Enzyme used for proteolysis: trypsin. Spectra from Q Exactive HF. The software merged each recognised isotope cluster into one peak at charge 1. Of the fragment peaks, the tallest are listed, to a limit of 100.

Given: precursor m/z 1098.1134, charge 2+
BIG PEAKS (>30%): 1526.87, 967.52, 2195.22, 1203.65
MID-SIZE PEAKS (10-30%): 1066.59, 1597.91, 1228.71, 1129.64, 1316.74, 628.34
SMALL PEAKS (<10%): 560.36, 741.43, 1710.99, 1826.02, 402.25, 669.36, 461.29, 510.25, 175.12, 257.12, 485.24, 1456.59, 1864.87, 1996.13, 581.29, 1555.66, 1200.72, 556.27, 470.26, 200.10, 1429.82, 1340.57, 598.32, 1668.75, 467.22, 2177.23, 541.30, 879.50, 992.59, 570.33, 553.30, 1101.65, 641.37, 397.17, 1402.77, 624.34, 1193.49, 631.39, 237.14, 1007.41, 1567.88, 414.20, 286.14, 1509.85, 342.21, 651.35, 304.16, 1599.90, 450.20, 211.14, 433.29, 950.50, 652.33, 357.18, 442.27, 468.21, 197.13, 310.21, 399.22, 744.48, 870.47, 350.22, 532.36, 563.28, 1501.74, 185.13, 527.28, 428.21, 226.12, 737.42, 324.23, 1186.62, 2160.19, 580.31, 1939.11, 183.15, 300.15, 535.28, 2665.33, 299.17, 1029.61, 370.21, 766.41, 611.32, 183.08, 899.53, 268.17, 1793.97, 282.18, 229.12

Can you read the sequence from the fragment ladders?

The precursor ion at m/z 1098.1134 carries charge 2+, so its neutral mass is 2194.212 Da.

The y ions, taken from the C-terminus, build up from water plus a proton (19.018):
y1 175.12: +156.10 = R
y ion 402.25: +227.13 = a gap that may be A + R, or L/I + N, or Q + V (this step gives no order)
y ion 628.34: +226.09 = a gap that may be E + P (this step gives no order)
y ion 741.43: +113.09 = L/I
y ion 870.47: +129.04 = E
y ion 967.52: +97.05 = P
y ion 1066.59: +99.07 = V
y ion 1203.65: +137.06 = H
y ion 1316.74: +113.09 = L/I
y ion 1429.82: +113.08 = L/I
y ion 1526.87: +97.05 = P
y ion 1597.91: +71.04 = A
y ion 1710.99: +113.08 = L/I
y ion 1826.02: +115.03 = D
y ion 1939.11: +113.09 = L/I
y ion 1996.13: +57.02 = G
Subtracting the last y ion from MH+: 199.09 = a gap that may be A + Q (this step gives no order)

b fragments, read from the N-terminus, starting with one proton (1.007):
b2 200.10: +199.09 = a gap that may be A + Q (this step gives no order)
b3 257.12: +57.02 = G
b4 370.21: +113.09 = L/I
b5 485.24: +115.03 = D
b6 598.32: +113.08 = L/I
b7 669.36: +71.04 = A
b8 766.41: +97.05 = P
b9 879.50: +113.09 = L/I
b11 1129.64: +250.14 = a gap that may be H + L/I (this step gives no order)
b12 1228.71: +99.07 = V
b ion 1567.88: +339.17 = residues not identified by this step
b ion 1793.97: +226.09 = a gap that may be E + P (this step gives no order)

Together the steps give [199.09]GLDLAPLLHVPEL[226.09][227.13]R, with each open stretch written as its mass. L stands for leucine or isoleucine, which have the same mass.

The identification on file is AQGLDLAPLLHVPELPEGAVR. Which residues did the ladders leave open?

199.09 Da is AQ, whose residues add up to 199.096.
226.09 Da is PE, whose residues add up to 226.095.
227.13 Da is GAV, whose residues add up to 227.127.
Peptide mass: 2194.211 Da (calculated).

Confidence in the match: 0.99
Matched peaks: 175.12 -> y1, 183.08 -> b2-17, 183.15 -> internal PL-28, 185.13 -> internal LA, 197.13 -> internal VP, 200.10 -> b2, 211.14 -> internal PL, 229.12 -> internal LD, 237.14 -> internal HV, 257.12 -> b3, 286.14 -> internal GLD, 299.17 -> internal QGL, 300.15 -> internal DLA, 324.23 -> internal PLL, 342.21 -> a4, 350.22 -> internal LHV, 357.18 -> internal EGAV, 370.21 -> b4, 399.22 -> internal GLDL, 402.25 -> y4, 414.20 -> internal QGLD, 461.29 -> internal PLLH, 467.22 -> b5-18, 468.21 -> b5-17, 485.24 -> b5, 560.36 -> internal PLLHV, 570.33 -> a6, 580.31 -> b6-18, 581.29 -> b6-17, 598.32 -> b6, 611.32 -> y6-17, 628.34 -> y6, 641.37 -> a7, 651.35 -> b7-18, 652.33 -> b7-17, 669.36 -> b7, 741.43 -> y7, 766.41 -> b8, 870.47 -> y8, 879.50 -> b9, 950.50 -> y9-17, 967.52 -> y9, 1066.59 -> y10, 1101.65 -> a11, 1129.64 -> b11, 1186.62 -> y11-17, 1200.72 -> a12, 1203.65 -> y11, 1228.71 -> b12, 1316.74 -> y12, 1429.82 -> y13, 1509.85 -> y14-17, 1526.87 -> y14, 1567.88 -> b15, 1597.91 -> y15, 1710.99 -> y16, 1793.97 -> b17, 1826.02 -> y17, 1939.11 -> y18, 1996.13 -> y19, 2195.22 -> parent